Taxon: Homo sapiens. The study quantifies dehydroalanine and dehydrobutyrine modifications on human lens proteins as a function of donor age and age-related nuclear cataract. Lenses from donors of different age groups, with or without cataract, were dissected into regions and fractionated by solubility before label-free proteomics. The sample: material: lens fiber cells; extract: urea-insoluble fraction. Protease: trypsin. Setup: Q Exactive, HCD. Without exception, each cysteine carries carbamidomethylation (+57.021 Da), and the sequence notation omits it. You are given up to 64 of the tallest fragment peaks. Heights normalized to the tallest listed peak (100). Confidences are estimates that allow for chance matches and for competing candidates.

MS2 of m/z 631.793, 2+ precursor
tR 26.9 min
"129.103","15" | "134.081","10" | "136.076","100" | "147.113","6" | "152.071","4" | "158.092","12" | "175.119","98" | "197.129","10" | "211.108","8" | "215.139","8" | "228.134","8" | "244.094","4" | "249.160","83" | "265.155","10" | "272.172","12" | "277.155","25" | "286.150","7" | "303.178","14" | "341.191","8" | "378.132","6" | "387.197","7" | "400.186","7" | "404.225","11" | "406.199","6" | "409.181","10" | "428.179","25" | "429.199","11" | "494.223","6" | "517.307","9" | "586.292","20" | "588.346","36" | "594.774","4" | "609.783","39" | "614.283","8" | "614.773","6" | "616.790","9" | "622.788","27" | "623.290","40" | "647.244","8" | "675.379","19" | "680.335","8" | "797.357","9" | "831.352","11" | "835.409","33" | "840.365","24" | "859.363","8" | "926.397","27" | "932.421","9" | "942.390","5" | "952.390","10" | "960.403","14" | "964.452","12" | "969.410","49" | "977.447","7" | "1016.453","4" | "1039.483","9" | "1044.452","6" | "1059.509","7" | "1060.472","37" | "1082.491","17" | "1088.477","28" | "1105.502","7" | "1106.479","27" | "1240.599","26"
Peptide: YLECSALTQR and a sodium ion in place of a proton (+21.982 Da), position not fixed by the fragments - highly likely, 90%
Neutral mass: 1261.571 Da
Fragment annotation: 136.076 (Imm-Y) | 158.092 (y1-NH3) | 175.119 (y1) | 197.129 (LT-H2O internal) | 215.139 (LT internal) | 249.160 (a2) | 277.155 (b2) | 286.150 (y2-NH3) | 303.178 (y2) | 387.197 (y3-NH3) | 400.186 (a3) | 404.225 (y3) | 428.179 (b3) | 517.307 (y4) | 588.346 (y5) | 622.788 (precursor-H2O 2+) | 623.290 (precursor-H2O 2+ isotope) | 675.379 (y6) | 835.409 (y7) | 859.363 (b7) | 932.421 (a8) | 960.403 (b8) | 969.410 (y8-NH3) | 1060.472 (a9) | 1082.491 (y9-NH3) | 1088.477 (b9)